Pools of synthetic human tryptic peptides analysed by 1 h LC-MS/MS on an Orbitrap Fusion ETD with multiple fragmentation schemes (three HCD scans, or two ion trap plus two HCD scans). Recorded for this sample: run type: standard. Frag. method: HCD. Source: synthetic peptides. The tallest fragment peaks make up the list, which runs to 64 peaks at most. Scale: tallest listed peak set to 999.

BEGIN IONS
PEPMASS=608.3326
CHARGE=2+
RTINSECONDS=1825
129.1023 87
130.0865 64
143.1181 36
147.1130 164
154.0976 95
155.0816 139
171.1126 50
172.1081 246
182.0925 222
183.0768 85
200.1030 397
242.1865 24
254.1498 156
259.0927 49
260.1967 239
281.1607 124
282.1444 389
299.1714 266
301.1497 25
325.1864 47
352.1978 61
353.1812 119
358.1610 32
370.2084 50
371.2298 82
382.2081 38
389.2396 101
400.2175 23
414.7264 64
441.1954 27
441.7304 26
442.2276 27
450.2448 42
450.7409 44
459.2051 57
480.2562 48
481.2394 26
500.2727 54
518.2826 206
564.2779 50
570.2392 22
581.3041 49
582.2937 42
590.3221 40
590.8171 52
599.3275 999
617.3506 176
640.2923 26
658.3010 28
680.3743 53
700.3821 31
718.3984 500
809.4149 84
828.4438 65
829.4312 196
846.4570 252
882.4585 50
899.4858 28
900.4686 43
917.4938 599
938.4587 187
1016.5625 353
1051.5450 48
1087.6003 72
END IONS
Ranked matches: {"QAVAQTVEELK": "99%"}
Chemical formula: C52H90N14O19 | Mass error: -0.0 ppm | Precursor neutral mass: 1214.651 Da
Fragment ions: 129.1023 y1-H2O | 130.0865 y1-NH3 | 143.1181 int. AV-CO | 147.1130 y1 | 171.1126 int. AV | 172.1081 a2 | 182.0925 b2-H2O | 183.0768 b2-NH3 | 200.1030 b2 | 242.1865 y2-H2O | 259.0927 int. EE | 260.1967 y2 | 281.1607 b3-H2O | 282.1444 b3-NH3 | 299.1714 b3 | 301.1497 int. AQT | 352.1978 b4-H2O | 353.1812 b4-NH3 | 358.1610 int. VEE | 370.2084 b4 | 371.2298 y3-H2O | 389.2396 y3 | 400.2175 int. VAQT | 414.7264 y7-H2O++ | 450.2448 y8-H2O++ | 450.7409 y8-NH3++ | 459.2051 int. TVEE | 480.2562 b5-H2O | 481.2394 b5-NH3 | 500.2727 y4-H2O | 518.2826 y4 | 581.3041 b6-H2O | 582.2937 b6-NH3 | 599.3275 p-H2O++ | 617.3506 y5 | 680.3743 b7-H2O | 700.3821 y6-H2O | 718.3984 y6 | 809.4149 b8-H2O | 828.4438 y7-H2O | 829.4312 y7-NH3 | 846.4570 y7 | 899.4858 y8-H2O | 900.4686 y8-NH3 | 917.4938 y8 | 938.4587 b9-H2O | 1016.5625 y9 | 1051.5450 b10-H2O | 1087.6003 y10